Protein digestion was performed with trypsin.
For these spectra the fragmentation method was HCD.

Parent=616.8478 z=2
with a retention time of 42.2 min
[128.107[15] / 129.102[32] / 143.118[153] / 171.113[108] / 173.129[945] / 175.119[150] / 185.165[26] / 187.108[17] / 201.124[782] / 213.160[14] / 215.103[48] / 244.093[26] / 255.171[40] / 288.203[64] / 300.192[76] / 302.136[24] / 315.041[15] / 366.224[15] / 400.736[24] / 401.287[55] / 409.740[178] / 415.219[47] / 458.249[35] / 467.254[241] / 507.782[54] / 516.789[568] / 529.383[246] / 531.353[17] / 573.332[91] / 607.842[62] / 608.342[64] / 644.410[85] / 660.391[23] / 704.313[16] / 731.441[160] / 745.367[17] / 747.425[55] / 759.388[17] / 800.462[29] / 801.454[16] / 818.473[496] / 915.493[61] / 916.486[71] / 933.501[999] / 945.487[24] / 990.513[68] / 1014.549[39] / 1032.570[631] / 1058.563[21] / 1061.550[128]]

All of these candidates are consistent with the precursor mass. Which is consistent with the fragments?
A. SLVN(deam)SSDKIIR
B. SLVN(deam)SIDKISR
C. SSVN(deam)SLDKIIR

Option A.

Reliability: 99%
Explained peaks:
933.501 → y8
173.129 → a2
201.124 → b2
1032.570 → y9
516.789 → y9++
818.473 → y7
529.383 → y4
467.254 → y8++
409.740 → y7++
731.441 → y6
175.119 → y1
573.332 → y10++
644.410 → y5
300.192 → b3
608.342 → precursor-H2O++ isotope
288.203 → y2
607.842 → precursor-H2O++
915.493 → y8-H2O
401.287 → y3
507.782 → y9-H2O++
215.103 → internal VN(deam)
415.219 → b4
458.249 → y8-H2O++
800.462 → y7-H2O
185.165 → internal LV-CO
302.136 → internal VN(deam)S
400.736 → y7-H2O++
945.487 → b9
187.108 → internal VN(deam)-CO
801.454 → y7-NH3
704.313 → b7
366.224 → y6++
213.160 → internal LV